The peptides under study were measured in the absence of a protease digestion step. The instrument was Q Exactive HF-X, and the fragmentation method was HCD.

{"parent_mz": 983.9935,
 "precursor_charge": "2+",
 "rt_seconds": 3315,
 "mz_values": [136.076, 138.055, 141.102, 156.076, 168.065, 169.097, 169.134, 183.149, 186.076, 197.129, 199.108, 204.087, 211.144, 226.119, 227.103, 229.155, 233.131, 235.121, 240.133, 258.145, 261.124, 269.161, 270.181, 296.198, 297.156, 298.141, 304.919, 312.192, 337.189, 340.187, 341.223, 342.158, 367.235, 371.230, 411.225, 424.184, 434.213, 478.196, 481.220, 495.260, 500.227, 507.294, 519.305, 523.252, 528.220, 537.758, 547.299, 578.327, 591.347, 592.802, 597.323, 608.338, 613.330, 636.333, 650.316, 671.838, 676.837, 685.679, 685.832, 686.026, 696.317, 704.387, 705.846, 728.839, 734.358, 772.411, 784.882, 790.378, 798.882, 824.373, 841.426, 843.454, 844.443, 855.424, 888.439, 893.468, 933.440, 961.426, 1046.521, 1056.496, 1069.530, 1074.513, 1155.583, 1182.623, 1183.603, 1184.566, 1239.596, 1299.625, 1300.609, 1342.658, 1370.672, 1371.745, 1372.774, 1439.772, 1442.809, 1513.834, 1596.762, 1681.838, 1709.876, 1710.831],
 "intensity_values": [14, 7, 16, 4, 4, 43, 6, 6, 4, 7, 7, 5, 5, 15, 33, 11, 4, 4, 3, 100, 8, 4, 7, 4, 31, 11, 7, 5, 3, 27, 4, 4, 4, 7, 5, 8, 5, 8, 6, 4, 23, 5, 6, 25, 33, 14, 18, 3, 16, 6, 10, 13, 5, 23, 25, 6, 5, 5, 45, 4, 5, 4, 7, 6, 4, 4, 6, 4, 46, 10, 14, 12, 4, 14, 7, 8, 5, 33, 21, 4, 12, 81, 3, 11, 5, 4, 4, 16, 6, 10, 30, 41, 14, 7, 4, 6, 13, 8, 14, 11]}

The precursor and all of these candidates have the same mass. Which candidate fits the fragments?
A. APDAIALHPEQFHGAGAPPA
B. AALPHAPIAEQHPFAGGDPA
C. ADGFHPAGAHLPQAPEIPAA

ADGFHPAGAHLPQAPEIPAA, candidate C. The counts of b and y ions that match are 1 for A, 0 for B and 21 for C.

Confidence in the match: 0.99
Fragment matches:
internal PA-CO	141.102
internal PA	169.097
internal LP-CO	183.149
internal PE-CO	199.108
internal LP	211.144
internal PQ	226.119
internal PE	227.103
internal HP	235.121
y3-H2O	240.133
y3	258.145
internal PQA	297.156
internal APE	298.141
internal PEI	340.187
internal GFH	342.158
y4	371.230
internal APEI	411.225
internal PAGAH	434.213
b10(2+)	481.220
a5	500.227
internal PQAPE	523.252
b5	528.220
b11(2+)	537.758
internal PAGAHL	547.299
y6	597.323
y13(2+)	636.333
b13(2+)	650.316
b14-H2O(2+)	676.837
b14(2+)	685.832
b7	696.317
b15(2+)	734.358
b16-NH3(2+)	790.378
b16(2+)	798.882
b9	824.373
b17(2+)	855.424
y9	893.468
a10	933.440
b10	961.426
a11	1046.521
b11-H2O	1056.496
b11	1074.513
b13	1299.625
a14	1342.658
b14	1370.672
y15	1439.772
b16	1596.762